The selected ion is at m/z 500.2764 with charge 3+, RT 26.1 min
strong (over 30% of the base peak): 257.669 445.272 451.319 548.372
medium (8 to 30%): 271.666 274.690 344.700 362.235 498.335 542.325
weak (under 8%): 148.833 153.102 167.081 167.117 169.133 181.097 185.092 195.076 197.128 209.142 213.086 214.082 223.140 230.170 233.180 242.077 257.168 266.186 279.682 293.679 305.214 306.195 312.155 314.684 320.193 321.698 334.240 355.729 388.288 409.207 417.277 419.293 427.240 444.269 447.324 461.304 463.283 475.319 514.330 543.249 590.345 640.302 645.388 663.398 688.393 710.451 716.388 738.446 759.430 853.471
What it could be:
- [+304.2071]-GT[+79.9663]PPVDPK[+304.2071] - 99%
Theoretical neutral mass: 1497.8089 Da
Precursor mass error: -1.0 ppm
Bonds covered: 6 of 7
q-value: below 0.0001
Source protein: Protein PRRC2A (PRRC2A, P48634)
Residues: 781-788
Protein's organism: Homo sapiens
Order taken from the database: P4-V5
Ion assignments: b2-H3PO4 at 445.272; y2 at 548.372; y1 at 451.319; y2 2+ at 274.690; b1 at 362.235; b3-H3PO4 at 542.325; b2 at 543.249; PV-CO internal at 169.133; cleaved tag at 305.214; y3 at 663.398; b3 at 640.302; PPVD internal at 409.207; PVD internal at 312.155; DP-CO internal at 185.092; b6-H3PO4 at 853.471; a1 at 334.240; y3-H2O at 645.388; DP internal at 213.086; PV internal at 197.128; b5-H3PO4 at 738.446

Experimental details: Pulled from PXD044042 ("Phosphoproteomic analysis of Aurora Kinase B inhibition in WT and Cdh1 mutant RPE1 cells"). The biological source of the sample is Homo sapiens. Experimental condition: strain: RPE1; material: cells; tmt mix: wild type and Cdh1 mutant, barasertib and untreated. The peptides result from digestion with trypsin. Measured on Orbitrap Eclipse (HCD).